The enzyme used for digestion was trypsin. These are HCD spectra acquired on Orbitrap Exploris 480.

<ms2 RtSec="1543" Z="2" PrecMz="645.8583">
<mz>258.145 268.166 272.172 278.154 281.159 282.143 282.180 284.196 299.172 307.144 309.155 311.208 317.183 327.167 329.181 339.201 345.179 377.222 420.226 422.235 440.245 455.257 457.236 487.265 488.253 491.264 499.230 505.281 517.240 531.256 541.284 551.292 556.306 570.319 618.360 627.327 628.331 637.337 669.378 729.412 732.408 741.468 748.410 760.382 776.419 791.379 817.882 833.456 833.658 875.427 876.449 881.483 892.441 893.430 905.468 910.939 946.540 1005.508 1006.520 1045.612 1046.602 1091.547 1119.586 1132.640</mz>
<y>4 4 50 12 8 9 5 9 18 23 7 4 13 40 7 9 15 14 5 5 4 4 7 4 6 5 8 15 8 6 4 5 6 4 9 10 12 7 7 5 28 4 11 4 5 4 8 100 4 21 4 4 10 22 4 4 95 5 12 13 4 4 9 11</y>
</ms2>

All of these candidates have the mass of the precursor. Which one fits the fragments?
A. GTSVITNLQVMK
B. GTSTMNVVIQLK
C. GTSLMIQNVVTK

Option A: GTSVITNLQVMK.

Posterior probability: 99%
Ion assignments: 833.456 -> y7, 946.540 -> y8, 327.167 -> b4-H2O, 732.408 -> y6, 505.281 -> y4, 345.179 -> b4, 377.222 -> y3, 317.183 -> a4, 1045.612 -> y9, 278.154 -> y2, 1132.640 -> y10, 618.360 -> y5, 329.181 -> internal ITN, 488.253 -> y4-NH3